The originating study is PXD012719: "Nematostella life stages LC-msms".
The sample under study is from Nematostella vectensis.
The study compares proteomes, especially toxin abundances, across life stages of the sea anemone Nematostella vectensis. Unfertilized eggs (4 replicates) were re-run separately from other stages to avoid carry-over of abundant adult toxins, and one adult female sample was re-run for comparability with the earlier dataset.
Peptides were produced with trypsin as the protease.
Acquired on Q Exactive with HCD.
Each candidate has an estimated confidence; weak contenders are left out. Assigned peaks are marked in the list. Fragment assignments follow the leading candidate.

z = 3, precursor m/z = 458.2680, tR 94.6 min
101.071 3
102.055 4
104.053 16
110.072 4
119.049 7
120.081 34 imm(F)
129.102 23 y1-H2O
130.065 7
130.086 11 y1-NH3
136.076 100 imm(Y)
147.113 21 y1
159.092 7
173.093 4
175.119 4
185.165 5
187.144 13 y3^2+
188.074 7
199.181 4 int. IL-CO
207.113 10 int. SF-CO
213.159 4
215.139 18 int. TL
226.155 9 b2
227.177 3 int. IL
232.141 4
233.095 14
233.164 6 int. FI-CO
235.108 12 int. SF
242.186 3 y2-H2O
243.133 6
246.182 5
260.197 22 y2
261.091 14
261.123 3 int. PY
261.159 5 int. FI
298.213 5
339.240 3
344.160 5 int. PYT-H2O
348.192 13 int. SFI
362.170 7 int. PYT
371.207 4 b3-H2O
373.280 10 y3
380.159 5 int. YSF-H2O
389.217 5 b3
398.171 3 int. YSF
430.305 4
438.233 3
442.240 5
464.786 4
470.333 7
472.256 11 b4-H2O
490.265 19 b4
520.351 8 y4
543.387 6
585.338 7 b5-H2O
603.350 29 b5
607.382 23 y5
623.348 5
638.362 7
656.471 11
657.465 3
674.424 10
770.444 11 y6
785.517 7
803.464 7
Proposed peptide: KPYTLYSFILK
Conf.: 99%
Mods: none | Elemental formula: C69H105N13O16 | Explained intensity: 69% | Cleavages seen: 9 of 10 | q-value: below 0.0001 | Source protein: Fibronectin type-III domain-containing protein (NEMVEDRAFT_v1g59990, A7RNY4) | Species: Nematostella vectensis | Observed mass: 1371.782 Da | Order not shown by the fragments: K1-P2